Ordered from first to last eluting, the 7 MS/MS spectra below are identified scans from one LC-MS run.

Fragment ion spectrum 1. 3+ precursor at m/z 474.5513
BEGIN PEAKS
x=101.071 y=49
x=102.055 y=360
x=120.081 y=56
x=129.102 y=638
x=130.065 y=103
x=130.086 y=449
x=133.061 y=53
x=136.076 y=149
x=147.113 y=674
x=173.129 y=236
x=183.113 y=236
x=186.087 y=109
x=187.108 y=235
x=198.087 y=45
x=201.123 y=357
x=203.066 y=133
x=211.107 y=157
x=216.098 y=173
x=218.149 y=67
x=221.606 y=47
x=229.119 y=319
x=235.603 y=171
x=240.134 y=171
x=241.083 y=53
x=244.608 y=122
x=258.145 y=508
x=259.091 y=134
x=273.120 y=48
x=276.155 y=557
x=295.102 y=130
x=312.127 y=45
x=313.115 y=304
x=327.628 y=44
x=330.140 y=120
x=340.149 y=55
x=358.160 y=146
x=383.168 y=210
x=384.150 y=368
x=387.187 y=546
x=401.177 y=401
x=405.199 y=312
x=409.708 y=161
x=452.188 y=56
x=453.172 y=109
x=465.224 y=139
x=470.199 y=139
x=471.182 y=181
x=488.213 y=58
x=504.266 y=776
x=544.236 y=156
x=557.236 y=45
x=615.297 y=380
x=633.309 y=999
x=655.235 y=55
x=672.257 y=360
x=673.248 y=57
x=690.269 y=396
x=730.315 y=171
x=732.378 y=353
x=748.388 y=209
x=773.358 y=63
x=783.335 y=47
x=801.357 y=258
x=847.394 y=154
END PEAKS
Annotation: y(5) = 633.309, y(4) = 504.266, y(1) = 147.113, y(1)-H2O = 129.102, y(2) = 276.155, y(3)-H2O = 387.187, y(2)-H2O = 258.145, y(1)-NH3 = 130.086, b(4) = 401.177, b(7) = 690.269, y(5)-H2O = 615.297, b(4)-NH3 = 384.150, immonium E = 102.055, b(7)-H2O = 672.257, internal VE-CO = 201.123, y(6) = 732.378, internal VE = 229.119, y(3) = 405.199, b(3)-NH3 = 313.115, b(4)-H2O = 383.168, b(5)-NH3 = 471.182, b(2) = 216.098, internal VE-H2O = 211.107, internal EVE = 358.160, b(5)-H2O = 470.199, internal EE = 259.091, internal SD = 203.066, b(3) = 330.140, internal NA = 186.087, b(5) = 488.213, b(7)-NH3 = 673.248, internal EVE-H2O = 340.149, internal EE-H2O = 241.083, a(1) = 101.071, internal SNA = 273.120, b(2)-H2O = 198.087, b(6)-H2O = 557.236, b(3)-H2O = 312.127
Top candidate: QSNASSDVEVEEK (confidence 0.99)

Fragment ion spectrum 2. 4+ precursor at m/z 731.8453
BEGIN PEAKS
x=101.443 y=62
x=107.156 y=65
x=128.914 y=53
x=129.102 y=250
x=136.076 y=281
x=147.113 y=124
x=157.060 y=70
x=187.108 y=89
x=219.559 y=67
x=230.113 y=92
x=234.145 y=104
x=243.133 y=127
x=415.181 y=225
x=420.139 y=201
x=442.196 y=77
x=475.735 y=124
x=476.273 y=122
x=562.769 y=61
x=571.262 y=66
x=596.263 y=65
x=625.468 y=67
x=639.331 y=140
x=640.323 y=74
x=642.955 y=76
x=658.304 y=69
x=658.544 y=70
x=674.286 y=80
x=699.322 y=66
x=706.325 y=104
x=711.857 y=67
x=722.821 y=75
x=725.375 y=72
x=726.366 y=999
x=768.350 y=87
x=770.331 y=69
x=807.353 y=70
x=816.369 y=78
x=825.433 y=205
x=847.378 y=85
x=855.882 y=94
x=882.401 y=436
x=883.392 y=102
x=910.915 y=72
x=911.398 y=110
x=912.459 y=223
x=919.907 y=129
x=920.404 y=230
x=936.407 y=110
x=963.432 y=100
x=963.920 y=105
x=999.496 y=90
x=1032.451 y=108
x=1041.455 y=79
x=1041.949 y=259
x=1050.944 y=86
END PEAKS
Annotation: y(6) = 726.366, b(8) = 882.401, immonium Y = 136.076, b(19)-NH3(2+) = 1041.949, y(1)-H2O = 129.102, b(16)(2+) iso1 = 920.404, y(8) = 912.459, y(7) = 825.433, y(5) = 639.331, b(16)(2+) = 919.907, b(2) = 243.133, y(1) = 147.113, y(4) = 476.273, b(16)-NH3(2+) = 911.398, y(2) = 234.145, b(17)(2+) = 963.432, b(15)(2+) = 855.882, y(9) = 999.496, internal SV = 187.108, b(7) = 768.350, b(15)-NH3(2+) = 847.378, b(19)-H2O(2+) = 1041.455, b(16)-H2O(2+) = 910.915, y(13)-H2O(2+) = 699.322, b(5) = 596.263
Top candidate: IESHETANLQDDRNSQSSSVSYLESK (confidence 0.99)

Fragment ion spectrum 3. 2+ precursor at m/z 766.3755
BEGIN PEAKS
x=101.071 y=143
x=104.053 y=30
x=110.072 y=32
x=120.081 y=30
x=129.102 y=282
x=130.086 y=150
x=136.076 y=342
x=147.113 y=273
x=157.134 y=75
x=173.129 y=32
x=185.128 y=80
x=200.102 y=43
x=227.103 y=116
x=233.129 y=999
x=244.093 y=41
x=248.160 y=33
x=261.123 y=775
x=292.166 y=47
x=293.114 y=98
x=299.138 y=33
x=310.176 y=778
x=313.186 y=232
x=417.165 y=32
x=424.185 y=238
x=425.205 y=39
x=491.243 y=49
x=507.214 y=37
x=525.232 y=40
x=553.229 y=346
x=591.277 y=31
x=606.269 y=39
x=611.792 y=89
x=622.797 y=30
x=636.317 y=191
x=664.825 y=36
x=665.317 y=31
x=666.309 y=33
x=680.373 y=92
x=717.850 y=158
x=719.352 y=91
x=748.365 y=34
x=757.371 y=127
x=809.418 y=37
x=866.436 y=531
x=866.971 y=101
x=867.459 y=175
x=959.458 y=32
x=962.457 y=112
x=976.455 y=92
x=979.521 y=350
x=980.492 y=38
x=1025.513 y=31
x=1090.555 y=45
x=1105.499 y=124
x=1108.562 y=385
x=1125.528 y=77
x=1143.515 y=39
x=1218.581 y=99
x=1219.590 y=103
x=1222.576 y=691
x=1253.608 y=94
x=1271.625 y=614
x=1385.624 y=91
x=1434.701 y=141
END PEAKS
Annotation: a(2) = 233.129, y(2) = 310.176, b(2) = 261.123, b(10) = 1222.576, y(10) = 1271.625, y(7) = 866.436, y(9) = 1108.562, y(8) = 979.521, b(4) = 553.229, immonium Y = 136.076, y(1)-H2O = 129.102, y(1) = 147.113, b(3) = 424.185, y(10)(2+) = 636.317, y(11)(2+) = 717.850, y(1)-NH3 = 130.086, y(11) = 1434.701, precursor-H2O(2+) = 757.371, internal YE = 293.114, y(10)-H2O = 1253.608, y(5) = 680.373, b(10)(2+) = 611.792, y(2)-H2O = 292.166, y(9)-H2O = 1090.555, a(4) = 525.232, y(3) = 425.205, y(6) = 809.418, b(5) = 666.309
Top candidate: PYYEIGERVDYK (confidence 0.99)

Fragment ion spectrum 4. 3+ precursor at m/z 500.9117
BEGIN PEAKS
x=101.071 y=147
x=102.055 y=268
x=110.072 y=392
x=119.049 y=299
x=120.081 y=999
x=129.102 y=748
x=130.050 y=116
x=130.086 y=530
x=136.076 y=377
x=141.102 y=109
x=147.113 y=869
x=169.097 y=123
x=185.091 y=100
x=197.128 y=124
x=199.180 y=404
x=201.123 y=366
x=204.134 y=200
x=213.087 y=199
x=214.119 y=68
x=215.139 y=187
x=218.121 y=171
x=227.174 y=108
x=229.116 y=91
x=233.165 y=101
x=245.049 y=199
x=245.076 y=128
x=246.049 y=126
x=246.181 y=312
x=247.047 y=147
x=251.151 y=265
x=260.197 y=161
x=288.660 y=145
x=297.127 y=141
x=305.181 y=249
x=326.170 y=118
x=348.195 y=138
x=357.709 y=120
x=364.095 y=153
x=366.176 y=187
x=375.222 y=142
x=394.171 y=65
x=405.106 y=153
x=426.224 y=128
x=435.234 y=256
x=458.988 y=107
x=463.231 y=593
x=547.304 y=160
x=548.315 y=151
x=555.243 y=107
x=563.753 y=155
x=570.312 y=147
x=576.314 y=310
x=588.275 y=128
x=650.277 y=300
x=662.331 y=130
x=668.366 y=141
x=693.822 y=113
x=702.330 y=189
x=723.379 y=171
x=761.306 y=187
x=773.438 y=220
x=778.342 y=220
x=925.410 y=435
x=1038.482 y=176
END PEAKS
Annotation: immonium F = 120.081, y(1) = 147.113, y(1)-H2O = 129.102, b(4) = 463.231, y(1)-NH3 = 130.086, y(7) = 925.410, immonium H = 110.072, internal DL-CO = 201.123, y(2) = 246.181, b(5) = 576.314, y(5) = 650.277, immonium E = 102.055, internal LH = 251.151, a(4) = 435.234, y(6) = 778.342, b(2) = 213.087, y(11)(2+) = 702.330, internal DLH = 366.176, y(6)-NH3 = 761.306, y(8) = 1038.482, b(6) = 723.379, b(9)(2+) = 563.753, internal C(cam)DE = 405.106, a(5) = 548.315, immonium Q = 101.071, b(5)(2+) = 288.660, y(3) = 375.222, y(9)(2+) = 588.275, b(7)(2+) = 426.224, internal DE = 245.076, b(3) = 326.170, y(11)-NH3(2+) = 693.822, b(9)-NH3(2+) = 555.243, a(2) = 185.091, internal DL = 229.116
Top candidate: PDLHLFQC(cam)DEVK (confidence 0.99)

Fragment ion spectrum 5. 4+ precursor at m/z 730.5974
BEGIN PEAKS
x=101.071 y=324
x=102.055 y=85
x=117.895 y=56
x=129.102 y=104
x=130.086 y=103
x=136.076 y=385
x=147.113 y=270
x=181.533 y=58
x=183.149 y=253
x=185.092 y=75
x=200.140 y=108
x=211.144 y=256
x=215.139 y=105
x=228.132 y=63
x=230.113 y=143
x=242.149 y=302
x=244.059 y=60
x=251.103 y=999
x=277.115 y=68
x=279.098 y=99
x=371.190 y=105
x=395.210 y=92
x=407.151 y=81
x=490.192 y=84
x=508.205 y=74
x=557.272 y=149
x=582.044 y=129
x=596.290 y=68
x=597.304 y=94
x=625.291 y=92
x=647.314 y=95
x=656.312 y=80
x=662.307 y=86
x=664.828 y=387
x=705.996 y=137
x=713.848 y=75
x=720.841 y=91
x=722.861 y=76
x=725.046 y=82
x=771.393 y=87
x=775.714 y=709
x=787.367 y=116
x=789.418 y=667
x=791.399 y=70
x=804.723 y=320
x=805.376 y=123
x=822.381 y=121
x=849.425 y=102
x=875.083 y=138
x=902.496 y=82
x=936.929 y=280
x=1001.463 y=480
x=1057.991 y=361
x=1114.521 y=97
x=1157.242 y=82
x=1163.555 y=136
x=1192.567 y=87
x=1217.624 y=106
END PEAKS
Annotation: a(2) = 251.103, y(20)(3+) = 775.714, y(17)(2+) = 1001.463, y(11)(2+) = 664.828, immonium Y = 136.076, y(18)(2+) = 1057.991, immonium Q = 101.071, b(21)(3+) = 804.723, y(16)(2+) = 936.929, y(1) = 147.113, internal PL = 211.144, internal PL-CO = 183.149, internal QT = 230.113, b(7) = 805.376, y(14)(2+) = 822.381, b(7)-H2O = 787.367, y(1)-H2O = 129.102, y(1)-NH3 = 130.086, b(2) = 279.098, y(19)(2+) = 1114.521, immonium E = 102.055, b(4)-H2O = 490.192, b(3) = 407.151, y(11)-NH3(2+) = 656.312, internal SP = 185.092, b(4) = 508.205, y(10)(2+) = 596.290
Top candidate: DYQTSPLLETQAEDHPPRLYGC(cam)SNK (confidence 0.99)

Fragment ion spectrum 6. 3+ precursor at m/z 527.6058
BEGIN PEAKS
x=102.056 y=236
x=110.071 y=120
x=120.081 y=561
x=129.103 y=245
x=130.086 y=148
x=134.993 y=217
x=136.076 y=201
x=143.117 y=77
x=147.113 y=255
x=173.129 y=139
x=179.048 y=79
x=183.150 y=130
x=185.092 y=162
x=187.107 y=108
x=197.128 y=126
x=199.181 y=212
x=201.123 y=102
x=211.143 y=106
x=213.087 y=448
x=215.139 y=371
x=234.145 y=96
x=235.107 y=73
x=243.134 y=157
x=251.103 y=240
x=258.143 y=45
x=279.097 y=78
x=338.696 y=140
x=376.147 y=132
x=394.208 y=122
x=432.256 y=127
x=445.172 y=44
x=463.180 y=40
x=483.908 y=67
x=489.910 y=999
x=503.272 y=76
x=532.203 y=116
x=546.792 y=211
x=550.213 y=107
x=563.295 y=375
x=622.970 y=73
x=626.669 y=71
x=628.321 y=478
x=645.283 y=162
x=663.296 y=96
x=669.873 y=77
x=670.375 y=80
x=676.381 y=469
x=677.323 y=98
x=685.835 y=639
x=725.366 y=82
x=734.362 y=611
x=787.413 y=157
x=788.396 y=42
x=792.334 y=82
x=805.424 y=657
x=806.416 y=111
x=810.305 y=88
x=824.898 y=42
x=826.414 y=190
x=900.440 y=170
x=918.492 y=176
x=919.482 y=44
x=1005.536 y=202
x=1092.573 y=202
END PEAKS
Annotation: y(12)(3+) = 489.910, y(6) = 805.424, y(11)(2+) = 685.835, y(12)(2+) = 734.362, y(10)(2+) = 628.321, y(5) = 676.381, internal PD = 213.087, y(4) = 563.295, internal IE-CO = 215.139, y(1) = 147.113, y(1)-H2O = 129.103, internal YS = 251.103, immonium E = 102.056, y(9)(2+) = 546.792, y(9) = 1092.573, y(8) = 1005.536, immonium Y = 136.076, internal PD-CO = 185.092, b(6)-H2O = 645.283, internal IE = 243.134, y(6)-H2O = 787.413, y(1)-NH3 = 130.086, y(5)(2+) = 338.696, internal SI-CO = 173.129, a(2) = 183.150, y(3) = 432.256, y(6)-H2O(2+) = 394.208, internal PDYSS = 550.213, b(2) = 211.143, internal SI = 201.123, y(11)-NH3(2+) = 677.323, b(6) = 663.296, y(12)-H2O(2+) = 725.366, internal DY = 279.097, y(8)(2+) = 503.272, y(2)-H2O = 258.143, y(6)-NH3 = 788.396, internal PDYS = 463.180
Top candidate: LPDYSSIEIMREK (confidence 0.99)

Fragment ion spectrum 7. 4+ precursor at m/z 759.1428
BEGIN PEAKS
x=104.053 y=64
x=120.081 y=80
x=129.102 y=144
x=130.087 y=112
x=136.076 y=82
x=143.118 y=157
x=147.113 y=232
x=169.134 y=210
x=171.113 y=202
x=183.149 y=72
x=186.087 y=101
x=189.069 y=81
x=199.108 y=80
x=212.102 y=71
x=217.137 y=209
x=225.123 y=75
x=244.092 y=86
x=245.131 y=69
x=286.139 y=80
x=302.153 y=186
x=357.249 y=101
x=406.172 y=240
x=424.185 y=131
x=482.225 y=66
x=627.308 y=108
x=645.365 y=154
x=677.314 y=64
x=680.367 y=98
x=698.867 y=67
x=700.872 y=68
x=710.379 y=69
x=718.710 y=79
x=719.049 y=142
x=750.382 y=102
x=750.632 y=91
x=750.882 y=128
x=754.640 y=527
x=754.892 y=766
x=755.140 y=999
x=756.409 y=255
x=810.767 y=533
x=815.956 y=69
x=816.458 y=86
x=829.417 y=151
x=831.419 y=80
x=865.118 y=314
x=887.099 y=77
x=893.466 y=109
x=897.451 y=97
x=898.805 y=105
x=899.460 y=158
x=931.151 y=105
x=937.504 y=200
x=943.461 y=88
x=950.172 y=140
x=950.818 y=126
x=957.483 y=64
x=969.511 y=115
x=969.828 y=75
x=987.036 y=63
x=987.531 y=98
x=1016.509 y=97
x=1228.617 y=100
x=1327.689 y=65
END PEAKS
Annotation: precursor-NH3(4+) iso1 = 755.140, precursor-NH3(4+) = 754.892, y(21)(3+) = 810.767, precursor-H2O(4+) = 754.640, y(22)(3+) = 865.118, y(20)(3+) = 756.409, y(1) = 147.113, y(1)-H2O = 129.102, y(19)(3+) iso1 = 719.049, y(25)(3+) = 950.172, b(5)-NH3 = 424.185, y(1)-NH3 = 130.087, y(24)(3+) = 931.151, y(23)(3+) = 898.805, b(2) = 186.087, y(3) = 357.249, y(18)(3+) = 680.367, b(18)(2+) = 1016.509, immonium Y = 136.076, y(19)(3+) = 718.710, internal GGP = 212.102, immonium M = 104.053
Top candidate: QGGPTYYIDTNALRVPRENMEAISPLK (confidence 0.90)
Likely also present: LM(ox)NESLMLVTALNPHIGYDK [z=3] - y(4) = 482.225, y(7) = 829.417, y(8) = 943.461, y(12) = 1327.689

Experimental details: Sample origin: Homo sapiens. Sample details: material: colorectal tissue, microdissected cells (FFPE); clinical group: cancer. enzyme=trypsin. Ion dissociation was performed by HCD.